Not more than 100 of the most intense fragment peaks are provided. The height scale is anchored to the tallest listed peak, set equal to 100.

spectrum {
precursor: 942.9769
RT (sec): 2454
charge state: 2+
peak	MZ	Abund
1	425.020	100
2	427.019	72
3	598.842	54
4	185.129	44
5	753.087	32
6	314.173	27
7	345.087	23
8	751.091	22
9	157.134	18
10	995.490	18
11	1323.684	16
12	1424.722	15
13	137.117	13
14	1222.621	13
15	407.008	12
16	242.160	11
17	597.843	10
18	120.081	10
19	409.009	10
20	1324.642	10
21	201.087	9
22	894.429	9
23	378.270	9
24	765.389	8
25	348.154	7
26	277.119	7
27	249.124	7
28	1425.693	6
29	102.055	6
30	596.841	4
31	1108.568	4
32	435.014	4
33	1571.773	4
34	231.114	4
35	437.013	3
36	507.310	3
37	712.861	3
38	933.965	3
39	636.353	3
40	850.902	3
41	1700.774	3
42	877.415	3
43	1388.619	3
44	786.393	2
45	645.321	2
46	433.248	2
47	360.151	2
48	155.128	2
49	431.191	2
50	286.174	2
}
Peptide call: IAEFTTNLTEEEEK[Label:13C(6)15N(2)]SK[Label:13C(6)15N(2)] (99%)
Monoisotopic mass: 1883.9335 Da
Matched intensity: 39%
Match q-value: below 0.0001
Order not shown by the fragments: I1-A2
Labelled peaks:
ion	m/z
b2	185.129
b3	314.173
a2	157.134
y8	995.490
y11	1323.684
y12	1424.722
y1-18	137.117
y10	1222.621
y2	242.160
imm. F	120.081
y7	894.429
y3	378.270
y6	765.389
AEF internal	348.154
imm. E	102.055
y9	1108.568
y13	1571.773
y4	507.310
y12^2	712.861
parent-18^2	933.965
y5	636.353
y14^2	850.902
y7-17	877.415
y13^2	786.393
b6-18	645.321
y1	155.128
a3	286.174

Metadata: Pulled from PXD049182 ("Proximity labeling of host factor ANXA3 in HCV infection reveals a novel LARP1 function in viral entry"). Experimental condition: organism: Homo sapiens; hepatitis C virus; strain: Huh7.5; material: cell lysate streptavidin pull-down; extract: biotinylated proteins, streptavidin enrichment, in-gel trypsin digest. Digestion: trypsin. Mass spectrometer Q Exactive, fragmentation HCD.